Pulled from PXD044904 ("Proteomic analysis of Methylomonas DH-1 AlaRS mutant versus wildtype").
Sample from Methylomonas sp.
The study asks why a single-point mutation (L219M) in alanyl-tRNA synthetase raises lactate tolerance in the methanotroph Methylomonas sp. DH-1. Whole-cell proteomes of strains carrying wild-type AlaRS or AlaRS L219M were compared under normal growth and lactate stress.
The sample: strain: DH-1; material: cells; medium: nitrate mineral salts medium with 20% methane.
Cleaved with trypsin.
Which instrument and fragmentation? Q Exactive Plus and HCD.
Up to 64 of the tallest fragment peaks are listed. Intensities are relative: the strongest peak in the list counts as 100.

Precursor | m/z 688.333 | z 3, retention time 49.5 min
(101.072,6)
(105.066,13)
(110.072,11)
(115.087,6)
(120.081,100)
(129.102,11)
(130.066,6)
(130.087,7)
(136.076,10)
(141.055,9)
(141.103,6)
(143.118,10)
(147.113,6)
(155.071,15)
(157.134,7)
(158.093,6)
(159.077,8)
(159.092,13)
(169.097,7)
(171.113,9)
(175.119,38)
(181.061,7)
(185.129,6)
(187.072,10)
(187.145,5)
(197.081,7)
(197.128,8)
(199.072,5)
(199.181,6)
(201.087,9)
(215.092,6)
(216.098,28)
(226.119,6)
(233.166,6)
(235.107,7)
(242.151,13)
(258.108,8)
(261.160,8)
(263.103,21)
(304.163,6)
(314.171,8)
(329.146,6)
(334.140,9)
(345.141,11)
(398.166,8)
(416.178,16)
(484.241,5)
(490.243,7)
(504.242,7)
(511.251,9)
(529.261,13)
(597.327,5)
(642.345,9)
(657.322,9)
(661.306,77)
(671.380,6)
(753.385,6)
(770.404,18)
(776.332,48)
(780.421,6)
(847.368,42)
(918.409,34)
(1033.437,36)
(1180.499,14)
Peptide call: SQEALIAGLFDAADGNWER, 99%
Modified residues: none
Intensity explained: 79%
Backbone bonds with an ion: 15 of 18
Measured neutral mass: 2061.977 Da
Stretches of unproven order: S1-Q2, A7-G8, G15-N16
Fragment assignments: 101.072 -> immonium Q, 120.081 -> immonium F, 143.118 -> GL-CO internal, 157.134 -> AL-CO internal, 158.093 -> y1-NH3, 159.077 -> DA-CO internal, 159.092 -> immonium W, 171.113 -> GL internal, 175.119 -> y1, 185.129 -> AL internal, 187.072 -> DA internal, 199.072 -> b2-NH3, 201.087 -> EA internal, 216.098 -> b2, 233.166 -> LF-CO internal, 235.107 -> FD-CO internal, 242.151 -> IAG internal, 258.108 -> QE internal, 261.160 -> LF internal, 263.103 -> FD internal, 304.163 -> y2, 314.171 -> EAL internal, 329.146 -> QEA internal, 334.140 -> FDA internal, 345.141 -> b3, 398.166 -> b4-H2O, 416.178 -> b4, 490.243 -> y3, 511.251 -> b5-H2O, 529.261 -> b5, 642.345 -> b6, 661.306 -> y5, 753.385 -> b8-NH3, 770.404 -> b8, 776.332 -> y6, 847.368 -> y7, 918.409 -> y8, 1033.437 -> y9, 1180.499 -> y10